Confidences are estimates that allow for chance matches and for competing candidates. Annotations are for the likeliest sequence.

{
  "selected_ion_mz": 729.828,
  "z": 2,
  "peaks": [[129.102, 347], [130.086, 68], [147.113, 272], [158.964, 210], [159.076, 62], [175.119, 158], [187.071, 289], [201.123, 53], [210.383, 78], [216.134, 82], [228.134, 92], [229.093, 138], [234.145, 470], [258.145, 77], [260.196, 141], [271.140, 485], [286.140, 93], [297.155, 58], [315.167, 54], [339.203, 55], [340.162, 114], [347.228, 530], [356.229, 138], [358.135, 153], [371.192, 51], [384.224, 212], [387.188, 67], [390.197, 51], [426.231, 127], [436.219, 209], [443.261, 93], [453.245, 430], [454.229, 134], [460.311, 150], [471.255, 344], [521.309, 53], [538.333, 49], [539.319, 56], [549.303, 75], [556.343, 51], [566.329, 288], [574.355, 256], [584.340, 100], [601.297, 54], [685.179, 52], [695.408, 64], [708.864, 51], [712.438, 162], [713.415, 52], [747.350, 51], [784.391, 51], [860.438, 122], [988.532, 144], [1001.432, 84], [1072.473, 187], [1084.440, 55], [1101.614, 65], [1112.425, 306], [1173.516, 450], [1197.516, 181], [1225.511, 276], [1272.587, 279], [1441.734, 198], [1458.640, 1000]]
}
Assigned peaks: 147.113 y1, 234.145 y2, 347.228 y3, 1001.432 y9, 1072.473 y10, 1173.516 y11, 1272.587 y12, 187.071 b2, 286.140 b3, 387.188 b4, 1112.425 b11, 1225.511 b12, 129.102 y1-H2O, 130.086 y1-NH3, 216.134 y2-H2O, 159.076 a2, 258.145 a3, 1084.440 a11, 1197.516 a12
Leading candidate: GEVTANDMNSAISK with a sodium ion in place of a proton (+21.982 Da) (unlocalised)
Est. probability: 90%
Close rivals: nothing close
Organism: Nitrososphaera viennensis

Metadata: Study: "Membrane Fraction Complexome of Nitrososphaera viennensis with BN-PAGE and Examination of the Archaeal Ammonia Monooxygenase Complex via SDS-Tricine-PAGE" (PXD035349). The biological material was derived from Nitrososphaera viennensis EN76. Recorded for this sample: strain: EN76; material: membrane fraction; medium: freshwater medium with ammonium chloride and pyruvate; setting: continuous bioreactor culture; extract: n-dodecyl-beta-D-maltoside solubilised membrane proteins, gel bands. The proteins had been digested by trypsin. Acquired on Q Exactive HF. Note that fragments of known charge are reported as if singly charged.